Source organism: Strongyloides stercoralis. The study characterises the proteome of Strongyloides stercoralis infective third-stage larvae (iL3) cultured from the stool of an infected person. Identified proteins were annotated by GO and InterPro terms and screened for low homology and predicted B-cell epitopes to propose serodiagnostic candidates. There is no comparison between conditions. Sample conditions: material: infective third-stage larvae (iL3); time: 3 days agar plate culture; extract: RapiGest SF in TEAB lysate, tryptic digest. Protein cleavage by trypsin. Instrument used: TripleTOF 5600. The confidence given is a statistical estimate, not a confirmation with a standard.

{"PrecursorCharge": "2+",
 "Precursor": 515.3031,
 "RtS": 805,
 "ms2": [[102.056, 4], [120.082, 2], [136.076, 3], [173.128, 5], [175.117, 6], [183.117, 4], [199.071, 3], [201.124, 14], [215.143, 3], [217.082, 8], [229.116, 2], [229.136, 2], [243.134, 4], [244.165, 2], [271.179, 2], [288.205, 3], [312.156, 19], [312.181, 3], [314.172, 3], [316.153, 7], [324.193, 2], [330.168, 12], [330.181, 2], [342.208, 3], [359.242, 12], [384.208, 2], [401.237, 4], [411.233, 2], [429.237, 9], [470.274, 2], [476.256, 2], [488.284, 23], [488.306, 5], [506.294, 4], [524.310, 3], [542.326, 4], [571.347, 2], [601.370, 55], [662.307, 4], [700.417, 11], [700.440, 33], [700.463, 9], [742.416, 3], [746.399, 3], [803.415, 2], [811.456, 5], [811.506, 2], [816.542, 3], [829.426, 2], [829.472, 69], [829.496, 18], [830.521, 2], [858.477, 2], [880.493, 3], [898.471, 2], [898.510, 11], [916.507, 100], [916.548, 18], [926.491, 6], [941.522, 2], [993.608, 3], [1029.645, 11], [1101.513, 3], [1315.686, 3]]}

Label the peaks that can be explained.
y1	175.117
y2	288.205
y3	359.242
y4	488.284
y5	601.370
y6	700.440
y7	829.472
y8	916.507
b2	201.124
b3	330.168
b4	429.237
b5	542.326
y2-NH3	271.179
y4-H2O	470.274
y6-NH3++	342.208
y8-H2O	898.510
b2-H2O	183.117
b3-H2O	312.156
b5-H2O	524.310
a2	173.128
parent-H2O++	506.294
int SE-H2O	199.071
int SE	217.082
int LE	243.134
int LEA	314.172
int SEV	316.153
immonium E	102.056

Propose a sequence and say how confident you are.
ISEVLEALR 0.99

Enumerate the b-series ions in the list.
b2, b3, b4 and b5.

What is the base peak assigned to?
m/z 916.507 = y8; the last 8 residues (SEVLEALR), charge 1+.